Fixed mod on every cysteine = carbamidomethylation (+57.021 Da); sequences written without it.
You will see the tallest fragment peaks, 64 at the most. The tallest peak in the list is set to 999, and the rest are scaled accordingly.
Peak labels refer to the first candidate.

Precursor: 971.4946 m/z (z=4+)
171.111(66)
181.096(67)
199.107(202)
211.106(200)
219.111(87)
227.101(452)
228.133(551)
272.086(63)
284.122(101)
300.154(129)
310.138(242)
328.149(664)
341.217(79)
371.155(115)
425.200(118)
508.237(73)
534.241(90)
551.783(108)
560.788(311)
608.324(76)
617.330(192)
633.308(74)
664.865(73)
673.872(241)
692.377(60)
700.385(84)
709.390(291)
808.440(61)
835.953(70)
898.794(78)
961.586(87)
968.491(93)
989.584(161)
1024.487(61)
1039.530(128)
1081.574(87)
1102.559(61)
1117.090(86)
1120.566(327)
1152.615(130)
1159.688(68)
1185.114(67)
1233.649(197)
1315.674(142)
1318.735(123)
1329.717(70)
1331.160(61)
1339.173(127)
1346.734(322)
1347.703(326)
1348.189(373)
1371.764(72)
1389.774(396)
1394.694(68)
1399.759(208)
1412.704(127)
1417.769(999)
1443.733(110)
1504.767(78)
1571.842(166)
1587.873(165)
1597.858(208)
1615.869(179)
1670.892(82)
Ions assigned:
mz,ion
968.491,y8
1039.530,y9 +A
1152.615,y10 +L
1315.674,y11 +Y
1443.733,y12 +Q
1571.842,y13 +K
1670.892,y14 +V
835.953,y14^2+
1185.114,y20^2+
1347.703,y23^2+ +PNN
898.794,y23^3+
228.133,b2 +VQ
341.217,b3 +L
1339.173,y23-NH3^2+
211.106,b2-NH3
534.241,internal PNNHA
633.308,internal PNNHAV
Potential peptides:
1. VQLSDSVFAIEPNNHAVYLDVKQYLANQRQGTHK [0.90]
Chemical formula: C172H268N50O53 | Precursor error: -8.2 ppm | Backbone bonds with an ion: 11 of 33 | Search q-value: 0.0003 | Organism: Flavobacterium johnsoniae | Measured neutral mass: 3881.949 Da | Residues the ladder does not order: V1-Q2, S4-E11, P12-N14, H15-D20, N27-K34

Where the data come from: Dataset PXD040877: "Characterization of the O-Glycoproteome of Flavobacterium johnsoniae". Organism: Flavobacterium johnsoniae UW101. Enzyme used for proteolysis: trypsin. Run on Orbitrap Fusion Lumos.